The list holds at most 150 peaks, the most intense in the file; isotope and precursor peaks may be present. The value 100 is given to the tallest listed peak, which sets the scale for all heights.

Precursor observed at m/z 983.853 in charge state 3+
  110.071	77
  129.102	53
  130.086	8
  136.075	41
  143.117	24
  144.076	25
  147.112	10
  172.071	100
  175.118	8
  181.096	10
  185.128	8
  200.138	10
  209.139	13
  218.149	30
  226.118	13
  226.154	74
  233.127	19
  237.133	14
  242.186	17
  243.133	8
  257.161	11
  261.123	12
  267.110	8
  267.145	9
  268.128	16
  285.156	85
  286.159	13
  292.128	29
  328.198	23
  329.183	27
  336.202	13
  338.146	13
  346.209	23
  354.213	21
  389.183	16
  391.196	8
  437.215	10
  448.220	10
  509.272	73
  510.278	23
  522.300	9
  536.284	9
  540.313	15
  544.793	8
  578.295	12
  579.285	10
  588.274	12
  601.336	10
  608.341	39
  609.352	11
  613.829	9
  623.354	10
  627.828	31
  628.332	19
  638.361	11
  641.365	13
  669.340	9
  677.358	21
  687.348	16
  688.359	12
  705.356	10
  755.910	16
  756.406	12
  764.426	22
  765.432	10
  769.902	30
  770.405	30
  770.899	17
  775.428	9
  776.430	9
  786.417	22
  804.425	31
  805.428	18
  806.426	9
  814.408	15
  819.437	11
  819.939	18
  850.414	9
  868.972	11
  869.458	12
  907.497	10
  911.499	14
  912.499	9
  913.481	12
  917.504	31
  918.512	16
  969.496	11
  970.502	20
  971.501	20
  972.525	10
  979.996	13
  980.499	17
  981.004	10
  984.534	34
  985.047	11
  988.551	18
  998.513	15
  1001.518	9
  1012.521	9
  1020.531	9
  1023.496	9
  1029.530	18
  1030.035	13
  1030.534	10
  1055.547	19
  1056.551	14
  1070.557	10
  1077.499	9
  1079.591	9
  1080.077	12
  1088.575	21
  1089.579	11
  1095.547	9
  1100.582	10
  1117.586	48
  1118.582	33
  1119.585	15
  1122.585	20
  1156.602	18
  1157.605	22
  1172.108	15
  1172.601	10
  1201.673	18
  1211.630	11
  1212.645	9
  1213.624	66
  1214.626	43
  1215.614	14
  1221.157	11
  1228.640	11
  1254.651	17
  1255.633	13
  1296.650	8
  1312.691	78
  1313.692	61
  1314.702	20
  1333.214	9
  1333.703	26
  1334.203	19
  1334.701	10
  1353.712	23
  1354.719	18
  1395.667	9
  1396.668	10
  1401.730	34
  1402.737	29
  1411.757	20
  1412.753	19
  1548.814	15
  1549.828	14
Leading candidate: NGLPKQSVTYIAEHVVGTGSFGVVYQAK
Estimated probability: 99%
Modifications: none
Calculated monoisotopic mass: 2948.5396 Da
Share of listed intensity explained: 59%
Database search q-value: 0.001
Protein match: non-specific serine/threonine protein kinase (Os03g0841800, Q0DLX0)
Position in protein: 77-104
Measured neutral mass: 2948.537 Da
Residues whose order the peaks leave open: N1-G2, P4-Q6, S7-Y10, A12-E13, G19-S20
Fragment matches:
172.071	b2
285.156	b3
1312.691	y13
110.071	immonium H
226.154	internal PK
509.272	y4
1213.624	y12
1313.692	y13 M+1
129.102	y1-H2O
1214.626	y12 M+1
136.075	immonium Y
608.341	y5
1401.730	b13
770.405	b14^2 M+1
218.149	y2
769.902	b14^2
292.128	internal YQ
1402.737	b13 M+1
329.183	y3-NH3
144.076	a2
328.198	y3-H2O
346.209	y3
510.278	y4 M+1
764.426	y7
1157.605	y11 M+1
1088.575	b10
354.213	y6^2
1411.757	y14
1314.702	y13 M+2
1055.547	y10
1412.753	y14 M+1
819.939	b15^2 M+1
1156.602	y11
1201.673	b11
268.128	b3-NH3
540.313	internal PKQSV
1548.814	y15
911.499	y8
237.133	internal HV
1056.551	y10 M+1
1549.828	y15 M+1
641.365	internal PKQSVT
336.202	internal HVV
286.159	b3 M+1
338.146	internal AEH
209.139	internal HV-CO
1089.579	b10 M+1
638.361	b6
819.437	b15^2
868.972	b16^2
1221.157	b24^2
1211.630	y23-H2O^2
257.161	a3
907.497	b9-H2O
200.138	y2-H2O
1070.557	b10-H2O
601.336	b11^2
765.432	y7 M+1
437.215	internal AEHV
147.112	y1
1333.214	y25^2
267.145	b3-H2O
912.499	y8 M+1
536.284	b10-NH3^2
544.793	b10^2
267.110	internal EH
185.128	internal IA
130.086	y1-NH3
391.196	internal VYQ

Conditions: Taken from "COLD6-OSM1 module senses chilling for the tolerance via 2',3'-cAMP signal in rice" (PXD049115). The sample originates from Oryza sativa. Conditions of this sample: material: seedling; genotype: COLD6ind-GFP transgenic; treatment: chilling 4 °C; time: 1 h chilling, three-leaf stage; extract: anti-GFP co-immunoprecipitation. Proteins were digested with trypsin. Instrument: Orbitrap Fusion Lumos; fragmentation: HCD.